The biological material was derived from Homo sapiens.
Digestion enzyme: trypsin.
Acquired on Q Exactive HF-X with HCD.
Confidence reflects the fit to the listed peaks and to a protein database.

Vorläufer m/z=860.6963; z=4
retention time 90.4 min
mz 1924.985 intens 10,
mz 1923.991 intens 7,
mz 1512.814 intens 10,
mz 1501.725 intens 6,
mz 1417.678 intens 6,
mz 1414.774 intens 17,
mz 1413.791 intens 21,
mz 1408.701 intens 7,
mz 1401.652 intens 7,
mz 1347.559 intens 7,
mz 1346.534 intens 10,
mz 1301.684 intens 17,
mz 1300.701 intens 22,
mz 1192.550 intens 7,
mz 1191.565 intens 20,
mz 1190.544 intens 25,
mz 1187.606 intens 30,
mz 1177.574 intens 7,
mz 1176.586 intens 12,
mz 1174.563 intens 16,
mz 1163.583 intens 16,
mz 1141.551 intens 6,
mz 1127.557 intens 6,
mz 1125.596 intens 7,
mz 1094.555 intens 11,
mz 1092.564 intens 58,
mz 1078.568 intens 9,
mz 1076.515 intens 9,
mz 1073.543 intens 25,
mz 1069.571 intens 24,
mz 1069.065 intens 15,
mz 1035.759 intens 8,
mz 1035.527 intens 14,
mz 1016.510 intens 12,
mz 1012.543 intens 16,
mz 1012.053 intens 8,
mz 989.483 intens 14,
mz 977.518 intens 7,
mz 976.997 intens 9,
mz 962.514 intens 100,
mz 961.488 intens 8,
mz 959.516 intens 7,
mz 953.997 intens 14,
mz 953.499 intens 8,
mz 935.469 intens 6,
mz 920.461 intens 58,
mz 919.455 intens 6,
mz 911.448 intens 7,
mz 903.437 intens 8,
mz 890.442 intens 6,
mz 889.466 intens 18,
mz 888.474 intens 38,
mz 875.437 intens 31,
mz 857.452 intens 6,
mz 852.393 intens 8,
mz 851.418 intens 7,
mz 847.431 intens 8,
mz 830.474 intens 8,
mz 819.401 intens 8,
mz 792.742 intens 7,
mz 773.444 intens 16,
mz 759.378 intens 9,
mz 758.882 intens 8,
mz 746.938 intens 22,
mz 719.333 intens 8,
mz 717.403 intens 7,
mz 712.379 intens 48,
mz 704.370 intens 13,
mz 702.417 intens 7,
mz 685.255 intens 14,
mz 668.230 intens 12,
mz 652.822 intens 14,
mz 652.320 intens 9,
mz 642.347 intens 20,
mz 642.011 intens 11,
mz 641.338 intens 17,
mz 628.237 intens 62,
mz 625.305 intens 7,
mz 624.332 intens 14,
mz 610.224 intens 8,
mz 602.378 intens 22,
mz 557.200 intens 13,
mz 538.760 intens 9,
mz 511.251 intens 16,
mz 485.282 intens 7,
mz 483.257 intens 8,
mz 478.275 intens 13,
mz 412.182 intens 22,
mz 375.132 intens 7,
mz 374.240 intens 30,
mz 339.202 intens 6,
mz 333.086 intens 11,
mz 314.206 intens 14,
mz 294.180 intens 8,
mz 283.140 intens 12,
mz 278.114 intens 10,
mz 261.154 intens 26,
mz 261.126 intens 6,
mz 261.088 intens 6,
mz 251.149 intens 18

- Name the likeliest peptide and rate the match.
  HLLNYAYNSNINVPNAEVLLNNEIDWLKR
Match confidence: 0.99

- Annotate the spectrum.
  602.38 y(4)+; 717.40 y(5)+; 830.47 y(6)+; 959.52 y(7)+; 1187.61 y(9)+; 1300.70 y(10)+; 1413.79 y(11)+; 1923.99 y(16)+; 962.51 y(16)++; 642.01 y(16)+++; 1012.05 y(17)++; 1069.07 y(18)++; 1125.60 y(19)++; 251.15 b(2)+; 478.28 b(4)+; 641.34 b(5)+; 712.38 b(6)+; 875.44 b(7)+; 989.48 b(8)+; 1076.52 b(9)+; 538.76 b(9)++; 1190.54 b(10)+; 652.32 b(11)++; 1417.68 b(12)+; 758.88 b(13)++; 642.35 y(10)-NH3++; 953.50 y(16)-H2O++; 954.00 y(16)-NH3++; 961.49 a(8)+; 283.14 internal-PNA; 412.18 internal-PNAE; 511.25 internal-PNAEV; 624.33 internal-PNAEVL; 652.82 b(11)++ M+1; 759.38 b(13)++ M+1; 1069.57 y(18)++ M+1; 1924.99 y(16)+ M+1

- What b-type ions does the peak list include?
  b2, b4, b5, b6, b7, b8, b9, b10, b11, b12 and b13.

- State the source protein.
  Ubiquitin carboxyl-terminal hydrolase 9X (USP9X, Q93008), residues 1381 to 1409.